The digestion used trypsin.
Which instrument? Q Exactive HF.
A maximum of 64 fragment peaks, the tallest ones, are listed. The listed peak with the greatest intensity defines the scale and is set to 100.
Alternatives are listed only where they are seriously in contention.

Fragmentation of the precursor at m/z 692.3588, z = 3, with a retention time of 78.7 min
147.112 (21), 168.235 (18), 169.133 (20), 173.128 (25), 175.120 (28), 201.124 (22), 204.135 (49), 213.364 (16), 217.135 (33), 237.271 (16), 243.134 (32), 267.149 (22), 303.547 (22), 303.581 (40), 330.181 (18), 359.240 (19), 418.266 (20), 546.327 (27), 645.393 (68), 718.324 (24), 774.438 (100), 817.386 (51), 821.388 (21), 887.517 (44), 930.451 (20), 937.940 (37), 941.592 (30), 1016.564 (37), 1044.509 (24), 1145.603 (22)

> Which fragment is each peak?
147.112 y1 +K | 204.135 y2 +G | 418.266 y4 +TL | 546.327 y5 +Q | 645.393 y6 +V | 774.438 y7 +E | 887.517 y8 +I | 1016.564 y9 +E | 1145.603 y10 +E | 718.324 b7 | 817.386 b8 +V | 201.124 y4-NH3++ | 217.135 a2 | 243.134 int LE

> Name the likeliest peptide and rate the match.
1. IMGSQSNVLEEIEVQTLGK - high